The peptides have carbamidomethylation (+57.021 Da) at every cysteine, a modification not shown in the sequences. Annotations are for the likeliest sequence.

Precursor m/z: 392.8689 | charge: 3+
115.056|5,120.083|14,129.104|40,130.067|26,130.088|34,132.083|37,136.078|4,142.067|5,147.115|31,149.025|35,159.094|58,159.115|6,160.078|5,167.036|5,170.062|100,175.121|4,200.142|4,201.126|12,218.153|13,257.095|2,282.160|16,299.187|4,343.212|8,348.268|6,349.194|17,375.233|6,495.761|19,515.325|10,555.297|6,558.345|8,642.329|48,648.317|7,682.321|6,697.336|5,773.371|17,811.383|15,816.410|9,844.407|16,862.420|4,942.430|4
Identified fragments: imm W = 159.094, y1-H2O = 129.104, y1-NH3 = 130.088, y1 = 147.115, y9++ = 495.761, y3 = 349.194, b7-NH3 = 811.383, y2 = 218.153, y2-NH3 = 201.126, b8-NH3 = 942.430
Best hit: WSVRPSDMAK
P(correct): 0.90
Modifications: none
Chemical formula: C51H81N15O15S
Calculated monoisotopic mass: 1175.5757 Da
Mass error: +7.8 ppm
Bond coverage: 4 of 9
Source protein: Tyrosine aminotransferase (TAT, P17735)
Precursor neutral mass: 1175.585 Da

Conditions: Organism of origin: Homo sapiens. The enzyme used for digestion was trypsin. The fragments were produced by HCD.